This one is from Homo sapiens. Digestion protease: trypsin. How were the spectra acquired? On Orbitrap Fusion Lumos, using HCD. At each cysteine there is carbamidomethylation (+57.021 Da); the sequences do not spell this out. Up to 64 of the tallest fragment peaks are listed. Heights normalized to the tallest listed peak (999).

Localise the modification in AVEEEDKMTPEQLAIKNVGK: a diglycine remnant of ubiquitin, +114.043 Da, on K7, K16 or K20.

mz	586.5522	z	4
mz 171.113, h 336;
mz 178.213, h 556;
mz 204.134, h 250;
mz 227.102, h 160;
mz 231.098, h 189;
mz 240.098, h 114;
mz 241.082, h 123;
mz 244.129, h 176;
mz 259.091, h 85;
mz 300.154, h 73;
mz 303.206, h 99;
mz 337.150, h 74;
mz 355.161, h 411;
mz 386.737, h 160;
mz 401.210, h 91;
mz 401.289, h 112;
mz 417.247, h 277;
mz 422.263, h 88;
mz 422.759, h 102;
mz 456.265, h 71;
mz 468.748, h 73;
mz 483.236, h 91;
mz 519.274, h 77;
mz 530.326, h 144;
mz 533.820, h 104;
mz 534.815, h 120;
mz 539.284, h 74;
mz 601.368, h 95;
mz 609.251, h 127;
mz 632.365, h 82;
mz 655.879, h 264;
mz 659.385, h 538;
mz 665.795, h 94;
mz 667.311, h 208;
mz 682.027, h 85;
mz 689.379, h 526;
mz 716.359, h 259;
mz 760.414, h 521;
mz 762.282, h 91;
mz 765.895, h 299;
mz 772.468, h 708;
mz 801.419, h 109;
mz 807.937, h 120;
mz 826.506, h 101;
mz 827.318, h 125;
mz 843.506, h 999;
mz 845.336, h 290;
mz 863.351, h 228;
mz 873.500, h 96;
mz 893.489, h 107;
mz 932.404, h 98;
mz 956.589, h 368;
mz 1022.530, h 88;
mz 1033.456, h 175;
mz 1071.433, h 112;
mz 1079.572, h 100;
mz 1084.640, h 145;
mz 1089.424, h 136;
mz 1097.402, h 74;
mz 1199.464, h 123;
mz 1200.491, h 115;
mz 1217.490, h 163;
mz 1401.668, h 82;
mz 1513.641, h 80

Modified at K16: AVEEEDKMTPEQLAIK(gg)NVGK. The assignment to K16 agrees with y2 at 204.134 and y3 at 303.206, while the assignment to K20 does not. For y5 at 659.385, y6 at 772.468 and y7 at 843.506, K16 gives a match and placement on K7 gives none.

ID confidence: 0.99
Ion assignments: 204.134 (y2 +GK), 303.206 (y3 +V), 417.247 (y4 +N), 659.385 (y5 +K(gg)), 772.468 (y6 +I), 386.737 (y6++), 843.506 (y7 +A), 422.263 (y7++), 956.589 (y8 +L), 1084.640 (y9 +Q), 655.879 (y11++ +PE), 893.489 (y15++), 1022.530 (y17++ +EE), 682.027 (y17+++), 171.113 (b2 +AV), 300.154 (b3 +E), 932.404 (b8), 1033.456 (b9 +T), 337.150 (int PEQ-H2O), 355.161 (int PEQ), 539.284 (int PEQLA)